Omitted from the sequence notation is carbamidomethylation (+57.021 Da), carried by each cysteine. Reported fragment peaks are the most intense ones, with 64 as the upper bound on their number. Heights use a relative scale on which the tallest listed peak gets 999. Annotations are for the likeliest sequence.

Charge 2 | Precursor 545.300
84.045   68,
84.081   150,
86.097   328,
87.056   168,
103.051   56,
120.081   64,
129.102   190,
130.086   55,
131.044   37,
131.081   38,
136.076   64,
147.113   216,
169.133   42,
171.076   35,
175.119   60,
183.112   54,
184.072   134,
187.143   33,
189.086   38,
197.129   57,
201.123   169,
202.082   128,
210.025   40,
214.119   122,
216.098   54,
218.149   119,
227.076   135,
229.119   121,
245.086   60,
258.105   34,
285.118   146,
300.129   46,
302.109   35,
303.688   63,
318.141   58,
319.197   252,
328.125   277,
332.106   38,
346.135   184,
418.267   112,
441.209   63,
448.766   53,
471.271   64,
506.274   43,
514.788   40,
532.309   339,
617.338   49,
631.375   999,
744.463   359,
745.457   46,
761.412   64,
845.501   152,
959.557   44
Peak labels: 631.375 (y(6)+), 744.463 (y(7)+), 532.309 (y(5)+), 86.097 (L/I immonium), 328.125 (b(3)-H2O+), 319.197 (y(3)+), 147.113 (y(1)+), 129.102 (y(1)-H2O+), 346.135 (b(3)+), 201.123 (y(2)-NH3+), 87.056 (N immonium), 845.501 (y(8)+), 84.081 (K-NH3 immonium), 227.076 (b(2)-H2O+), 214.119 (int VN), 218.149 (y(2)+), 418.267 (y(4)+), 471.271 (y(9)-H2O++), 441.209 (b(4)-H2O+), 245.086 (b(2)+), 318.141 (a(3)+), 103.051 (a(1)+), 130.086 (y(1)-NH3+), 216.098 (int NT), 959.557 (y(9)+), 131.044 (b(1)+)
Matches:
  [Carbamyl]-SNTLVNVTAK 0.90
Mods: carbamylation on the N-terminus
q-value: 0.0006
Stretches of unproven order: none

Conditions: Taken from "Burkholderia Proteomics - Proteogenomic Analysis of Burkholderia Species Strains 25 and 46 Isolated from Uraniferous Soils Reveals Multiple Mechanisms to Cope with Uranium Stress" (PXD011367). The sample comes from Burkholderia sp. H5.7(2011). The sample: strain: SRS-46; genome: SAMN08567954; material: cells; treatment: untreated (no uranium); dose: 0 µM uranium; time: 1 day; medium: 4 M medium with 0.04% yeast extract. Proteins were digested with trypsin. Data acquired on Q Exactive.